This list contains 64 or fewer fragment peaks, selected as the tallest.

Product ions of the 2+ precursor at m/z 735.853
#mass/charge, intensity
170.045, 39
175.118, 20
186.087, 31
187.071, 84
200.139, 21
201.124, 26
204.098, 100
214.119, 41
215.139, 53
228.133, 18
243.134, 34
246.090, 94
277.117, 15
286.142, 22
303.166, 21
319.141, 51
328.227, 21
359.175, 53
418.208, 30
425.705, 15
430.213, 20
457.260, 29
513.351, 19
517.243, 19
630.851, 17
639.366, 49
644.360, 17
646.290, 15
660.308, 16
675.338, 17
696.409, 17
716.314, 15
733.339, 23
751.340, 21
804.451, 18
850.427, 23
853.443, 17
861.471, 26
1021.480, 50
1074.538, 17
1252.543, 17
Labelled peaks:
| m/z | ion |
|---|---|
| 204.098 | y2 |
| 303.166 | y3 |
| 246.090 | b2 |
| 359.175 | b3 |
| 430.213 | b4 |
| 517.243 | b5 |
| 751.340 | b7 |
| 850.427 | b8 |
| 1021.480 | b10 |
| 186.087 | y2-H2O |
| 187.071 | y2-NH3 |
| 286.142 | y3-NH3 |
| 733.339 | b7-H2O |
| 200.139 | int NL-CO |
| 214.119 | int VN |
| 228.133 | int NL |
| 319.141 | int NGF |
| 418.208 | int FVNG |
Sequence: MNLASSFVNGFVNA (firm, 99%)
Molecular formula: C65H99N17O20S | Share of listed intensity explained: 58% | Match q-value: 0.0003 | Cleavage: one end was not made by the enzyme | Order not shown by the fragments: M1-N2, S6-F7, N9-G10, N13-A14

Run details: Sample: Cricetulus griseus. Sample details: strain: CHO-K1 (monoclonal antibody producing); material: cells; medium: SFM-II; treatment: temperature shift to 31 °C. Protease: trypsin. Instrument used: Orbitrap Eclipse. Fragmentation used: HCD.